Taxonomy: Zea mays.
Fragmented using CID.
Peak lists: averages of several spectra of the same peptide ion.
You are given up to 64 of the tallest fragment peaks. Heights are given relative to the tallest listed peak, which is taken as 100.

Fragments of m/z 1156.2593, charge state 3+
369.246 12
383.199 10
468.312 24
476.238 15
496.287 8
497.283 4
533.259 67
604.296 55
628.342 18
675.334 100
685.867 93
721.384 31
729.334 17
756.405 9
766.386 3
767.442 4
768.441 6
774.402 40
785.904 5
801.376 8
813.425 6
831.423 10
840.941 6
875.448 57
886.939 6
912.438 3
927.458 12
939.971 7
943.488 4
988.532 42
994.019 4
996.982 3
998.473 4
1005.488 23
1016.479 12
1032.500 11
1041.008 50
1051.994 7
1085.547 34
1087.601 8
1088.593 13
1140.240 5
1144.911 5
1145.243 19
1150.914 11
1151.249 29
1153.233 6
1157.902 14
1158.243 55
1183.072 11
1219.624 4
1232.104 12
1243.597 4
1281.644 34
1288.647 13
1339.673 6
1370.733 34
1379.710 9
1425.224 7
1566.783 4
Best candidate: GVLVVC(cam)AGGNSGPLPSTLSNEAPW(ox)VLTVAAGSVDR
Certainty: low, 50%
Also possible: GVLVVC(cam)AGGNSGPLP(ox)STLSNEAPWVLTVAAGSVDR, very low, 20%; GVLVVC(cam)AGGNSGP(ox)LPSTLSNEAPWVLTVAAGSVDR, very low, 15%
Peak identities (best match): 369.246 (b4), 468.312 (b5), 476.238 (y4), 533.259 (y5), 604.296 (y6), 628.342 (b6), 675.334 (y7), 756.405 (b8), 774.402 (y8), 813.425 (b9), 875.448 (y9), 927.458 (b10), 988.532 (y10), 1087.601 (y11), 1281.644 (b14), 1566.783 (b17)